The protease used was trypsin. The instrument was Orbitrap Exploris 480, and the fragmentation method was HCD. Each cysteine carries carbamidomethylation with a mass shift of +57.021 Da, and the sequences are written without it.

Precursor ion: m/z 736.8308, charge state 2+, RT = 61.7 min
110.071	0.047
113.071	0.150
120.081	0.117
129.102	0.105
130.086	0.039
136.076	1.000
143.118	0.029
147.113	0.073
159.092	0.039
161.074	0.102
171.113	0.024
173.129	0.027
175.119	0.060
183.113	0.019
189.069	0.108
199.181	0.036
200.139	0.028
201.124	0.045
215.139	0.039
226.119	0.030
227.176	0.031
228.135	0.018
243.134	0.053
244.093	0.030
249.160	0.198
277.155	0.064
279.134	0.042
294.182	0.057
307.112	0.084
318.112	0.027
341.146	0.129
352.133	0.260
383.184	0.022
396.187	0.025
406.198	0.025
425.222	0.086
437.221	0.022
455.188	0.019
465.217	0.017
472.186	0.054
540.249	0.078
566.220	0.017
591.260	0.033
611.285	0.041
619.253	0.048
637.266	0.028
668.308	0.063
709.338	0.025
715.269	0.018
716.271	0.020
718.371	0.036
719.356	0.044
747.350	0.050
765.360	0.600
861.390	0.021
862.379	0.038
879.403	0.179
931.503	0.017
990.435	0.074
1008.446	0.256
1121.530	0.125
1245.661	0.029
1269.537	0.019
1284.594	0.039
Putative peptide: GMYIENPGADMFK [near certain]
PTMs: none
Chemical formula: C65H97N15O20S2
Matched intensity: 77%
Bond coverage: 11 of 12
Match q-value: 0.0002
Precursor neutral mass: 1471.647 Da
Termini: one end was not made by the enzyme
Order not shown by the fragments: G1-M2
Fragment assignments: 136.076 imm. Y; 765.360 y7; 352.133 b3; 1008.446 y9; 879.403 y8; 341.146 internal-ENP; 1121.530 y10; 120.081 imm. F; 189.069 b2; 129.102 y1-H2O; 161.074 a2; 425.222 y3; 540.249 y4; 990.435 y9-H2O; 147.113 y1; 277.155 y2-NH3; 668.308 y6; 294.182 y2; 472.186 internal-PGADM; 243.134 internal-IE; 747.350 y7-H2O; 619.253 internal-PGADMF; 611.285 y5; 130.086 y1-NH3; 215.139 internal-IE-CO; 1284.594 y11; 862.379 b8; 226.119 internal-PGA; 244.093 internal-EN; 318.112 internal-ADM; 406.198 internal-YIE; 383.184 y7 2+; 437.221 a4; 861.390 y8-H2O; 465.217 b4